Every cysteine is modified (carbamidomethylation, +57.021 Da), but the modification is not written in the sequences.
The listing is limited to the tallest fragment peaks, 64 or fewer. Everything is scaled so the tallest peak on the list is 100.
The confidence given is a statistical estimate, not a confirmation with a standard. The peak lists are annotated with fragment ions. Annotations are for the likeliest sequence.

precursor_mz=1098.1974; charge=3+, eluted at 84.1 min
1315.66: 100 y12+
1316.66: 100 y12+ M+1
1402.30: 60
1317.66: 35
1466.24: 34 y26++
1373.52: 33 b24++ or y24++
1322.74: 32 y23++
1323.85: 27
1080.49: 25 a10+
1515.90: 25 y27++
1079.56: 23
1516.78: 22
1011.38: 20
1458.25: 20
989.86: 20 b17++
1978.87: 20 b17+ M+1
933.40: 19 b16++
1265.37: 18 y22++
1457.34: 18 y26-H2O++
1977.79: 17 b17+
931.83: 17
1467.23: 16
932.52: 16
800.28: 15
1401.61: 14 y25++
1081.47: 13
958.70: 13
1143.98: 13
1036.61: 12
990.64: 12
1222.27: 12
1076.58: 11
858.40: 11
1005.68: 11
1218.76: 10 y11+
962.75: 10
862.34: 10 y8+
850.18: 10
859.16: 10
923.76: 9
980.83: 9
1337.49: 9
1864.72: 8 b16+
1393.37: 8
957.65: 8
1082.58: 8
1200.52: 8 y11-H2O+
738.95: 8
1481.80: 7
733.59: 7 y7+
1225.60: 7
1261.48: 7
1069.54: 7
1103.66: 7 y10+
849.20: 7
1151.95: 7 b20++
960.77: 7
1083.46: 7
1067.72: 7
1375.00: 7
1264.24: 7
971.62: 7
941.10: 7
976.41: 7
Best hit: VYVEGTDDQTDEQDRLLPDLQEGETVISK 99%
Formula: C139H222N36O56
Precursor error: +2.2 ppm
Share of listed intensity explained: 49%
Protein's organism: Thermaerobacillus caldiproteolyticus
Order not shown by the fragments: V1-Y2, G5-T6, D8-L16, G23-K29

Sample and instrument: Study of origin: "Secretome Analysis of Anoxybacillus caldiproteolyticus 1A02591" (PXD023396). Species: Thermaerobacillus caldiproteolyticus. Culture supernatant after 12 h at 55°C in casein medium; proteins precipitated with TCA/acetone, denatured in guanidine-HCl, reduced, alkylated, trypsin digested, ZipTip C18 desalted; LC-MS/MS on LTQ Orbitrap Elite. Recorded for this sample: strain: 1A02591; material: culture supernatant (secretome); medium: casein medium (0.3% casein, 0.2% yeast extract, artificial seawater, pH 7.5); time: 12 h growth at 55°C; extract: TCA/acetone precipitated proteins, trypsin digest; genome: JAEILW000000000. The peptides come from proteins digested with trypsin. Mass spectrometer LTQ Orbitrap Elite, fragmentation CID. MS2 resolution: low (0.5 m/z tolerance).